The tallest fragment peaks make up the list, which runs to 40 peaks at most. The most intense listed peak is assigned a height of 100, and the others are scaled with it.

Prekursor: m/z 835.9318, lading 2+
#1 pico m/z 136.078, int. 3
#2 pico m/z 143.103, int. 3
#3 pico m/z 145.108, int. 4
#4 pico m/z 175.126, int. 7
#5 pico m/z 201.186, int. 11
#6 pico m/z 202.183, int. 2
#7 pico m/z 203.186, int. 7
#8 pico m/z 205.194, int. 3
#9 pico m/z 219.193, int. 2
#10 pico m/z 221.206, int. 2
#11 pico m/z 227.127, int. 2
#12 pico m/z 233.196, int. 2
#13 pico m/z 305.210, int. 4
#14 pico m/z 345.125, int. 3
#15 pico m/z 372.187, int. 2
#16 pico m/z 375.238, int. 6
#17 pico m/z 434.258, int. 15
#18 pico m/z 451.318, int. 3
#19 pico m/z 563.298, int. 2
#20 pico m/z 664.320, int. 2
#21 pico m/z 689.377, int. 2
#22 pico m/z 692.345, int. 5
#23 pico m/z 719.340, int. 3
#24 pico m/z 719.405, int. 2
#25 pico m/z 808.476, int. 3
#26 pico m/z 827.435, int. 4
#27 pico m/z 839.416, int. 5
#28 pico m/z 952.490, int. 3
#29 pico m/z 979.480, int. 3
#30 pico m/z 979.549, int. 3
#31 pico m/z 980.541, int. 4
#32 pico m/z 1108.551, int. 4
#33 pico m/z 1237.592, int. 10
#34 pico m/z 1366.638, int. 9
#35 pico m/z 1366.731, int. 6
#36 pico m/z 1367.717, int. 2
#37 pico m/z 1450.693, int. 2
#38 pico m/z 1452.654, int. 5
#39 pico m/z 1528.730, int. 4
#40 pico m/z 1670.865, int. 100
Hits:
#1 [+304.2054]-EEEFLTNELSR, secure
Modifications: an iTRAQ 8-plex tag on the N-terminus | Formula: C65[13C]7H115N18[15N]O26 | Calculated mass: 1669.8466 Da | Error: +1.5 ppm | Bond coverage: 6 of 10 | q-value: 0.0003 | Neutral mass: 1669.849 Da
Annotated peaks:
ion	m/z
prec	1670.865
b1	434.258
y10	1237.592
y3	375.238
b4	839.416
b3	692.345
y9	1108.551
b5	952.490
b2	563.298

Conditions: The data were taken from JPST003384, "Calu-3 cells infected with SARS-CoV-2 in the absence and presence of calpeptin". Sample: Homo sapiens. Enzymatic digestion was performed using trypsin. Spectrometer: TripleTOF 5600.